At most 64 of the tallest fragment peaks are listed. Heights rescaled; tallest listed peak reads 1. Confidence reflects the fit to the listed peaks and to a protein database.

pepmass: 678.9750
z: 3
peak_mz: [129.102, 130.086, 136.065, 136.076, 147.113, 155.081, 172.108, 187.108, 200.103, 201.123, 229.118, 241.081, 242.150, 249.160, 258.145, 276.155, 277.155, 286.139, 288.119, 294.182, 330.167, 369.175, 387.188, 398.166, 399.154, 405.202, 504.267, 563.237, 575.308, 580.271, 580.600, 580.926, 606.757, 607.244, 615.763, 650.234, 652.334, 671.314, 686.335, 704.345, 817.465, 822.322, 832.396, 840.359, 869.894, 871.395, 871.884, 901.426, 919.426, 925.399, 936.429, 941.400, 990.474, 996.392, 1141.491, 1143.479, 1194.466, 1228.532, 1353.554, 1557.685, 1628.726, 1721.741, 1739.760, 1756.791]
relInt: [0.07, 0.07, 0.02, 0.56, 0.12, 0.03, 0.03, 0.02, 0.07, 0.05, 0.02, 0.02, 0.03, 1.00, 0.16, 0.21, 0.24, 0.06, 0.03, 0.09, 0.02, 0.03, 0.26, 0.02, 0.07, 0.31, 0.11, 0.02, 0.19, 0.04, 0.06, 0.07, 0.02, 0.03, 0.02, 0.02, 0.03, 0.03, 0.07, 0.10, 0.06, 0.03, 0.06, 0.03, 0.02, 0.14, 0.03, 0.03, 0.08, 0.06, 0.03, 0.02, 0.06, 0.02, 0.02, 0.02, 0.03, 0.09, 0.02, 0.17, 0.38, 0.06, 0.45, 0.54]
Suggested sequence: YIQATDLSEASQEAVEEK with an aluminium ion in place of three protons (+23.958 Da); the site is not settled
Probability correct: 0.90
Next best: nothing close
Measured neutral mass: 2033.903 Da
Labelled peaks: y(1)-H2O 129.102, y(1)-NH3 130.086, immonium Y 136.076, y(1) 147.113, internal QA-CO 172.108, internal QA 200.103, internal LS 201.123, internal DL 229.118, internal IQ 242.150, a(2) 249.160, y(2)-H2O 258.145, y(2) 276.155, b(2) 277.155, internal ATD 288.119, internal TDL 330.167, y(3)-H2O 387.188, y(3) 405.202, y(4) 504.267, y(10)-H2O++ 563.237, y(5) 575.308, y(11)-H2O++ 606.757, y(11)-NH3++ 607.244, y(11)++ 615.763, y(6)-H2O 686.335, y(6) 704.345, y(7) 832.396, y(8)-H2O 901.426, y(8) 919.426, y(17)++ 936.429, y(9) 990.474, y(10) 1143.479

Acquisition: The study covers Spodoptera frugiperda and Trichoplusia ni. The sample: strain: High Five; material: cells; extract: tryptic peptides, high pH reversed-phase prefractionated; method: MaxQuant Andromeda peak list, HCD FTMS. Protein cleavage by trypsin. These are deconvoluted peaks, so an ion of higher charge, the precursor included, can appear at its 1+ m/z.